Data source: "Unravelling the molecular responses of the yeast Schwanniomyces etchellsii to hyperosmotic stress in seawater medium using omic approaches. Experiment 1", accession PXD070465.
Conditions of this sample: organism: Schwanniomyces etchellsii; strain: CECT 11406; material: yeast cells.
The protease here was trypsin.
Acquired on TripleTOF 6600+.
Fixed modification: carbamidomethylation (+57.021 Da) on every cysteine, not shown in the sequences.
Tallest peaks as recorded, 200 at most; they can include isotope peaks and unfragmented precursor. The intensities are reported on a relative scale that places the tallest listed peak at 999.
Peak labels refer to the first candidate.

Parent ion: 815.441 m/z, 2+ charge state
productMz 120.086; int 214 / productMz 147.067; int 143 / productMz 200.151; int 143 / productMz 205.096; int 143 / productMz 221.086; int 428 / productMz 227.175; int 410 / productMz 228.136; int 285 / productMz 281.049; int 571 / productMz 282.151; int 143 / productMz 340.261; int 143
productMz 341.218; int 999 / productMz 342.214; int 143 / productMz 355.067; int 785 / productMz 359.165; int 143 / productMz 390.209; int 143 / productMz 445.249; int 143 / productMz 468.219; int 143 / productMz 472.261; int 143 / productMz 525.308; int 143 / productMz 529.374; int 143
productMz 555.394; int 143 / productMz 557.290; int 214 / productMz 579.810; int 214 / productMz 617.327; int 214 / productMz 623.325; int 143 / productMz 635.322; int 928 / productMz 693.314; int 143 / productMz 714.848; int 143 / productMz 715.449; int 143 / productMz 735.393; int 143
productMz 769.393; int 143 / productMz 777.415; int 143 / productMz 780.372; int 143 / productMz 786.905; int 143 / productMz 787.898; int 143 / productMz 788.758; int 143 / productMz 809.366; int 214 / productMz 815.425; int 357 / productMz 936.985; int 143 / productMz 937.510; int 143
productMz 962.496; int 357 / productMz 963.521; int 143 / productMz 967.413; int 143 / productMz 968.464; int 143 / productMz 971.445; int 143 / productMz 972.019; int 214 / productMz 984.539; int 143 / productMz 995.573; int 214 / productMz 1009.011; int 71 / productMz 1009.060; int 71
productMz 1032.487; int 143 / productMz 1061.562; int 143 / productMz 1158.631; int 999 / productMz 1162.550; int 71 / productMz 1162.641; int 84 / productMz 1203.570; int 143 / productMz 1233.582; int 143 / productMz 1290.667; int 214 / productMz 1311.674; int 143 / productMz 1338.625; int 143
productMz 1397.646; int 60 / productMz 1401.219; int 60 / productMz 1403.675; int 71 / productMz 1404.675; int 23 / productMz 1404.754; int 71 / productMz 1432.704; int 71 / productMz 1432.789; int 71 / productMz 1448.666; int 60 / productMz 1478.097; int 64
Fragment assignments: 227.175 b2, 341.218 b3, 472.261 b4, 579.810 y10^2+, 635.322 y5, 962.496 y8, 995.573 b9, 1061.562 y9, 1158.631 y10
Assignment: LINMPVEVVPPMYK
Certainty: fairly high
Calculated mass: 1628.8670 Da
Matched intensity: 31%
Bonds covered: 6 of 13
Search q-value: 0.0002
Order taken from the database: E7-V9, P10-K14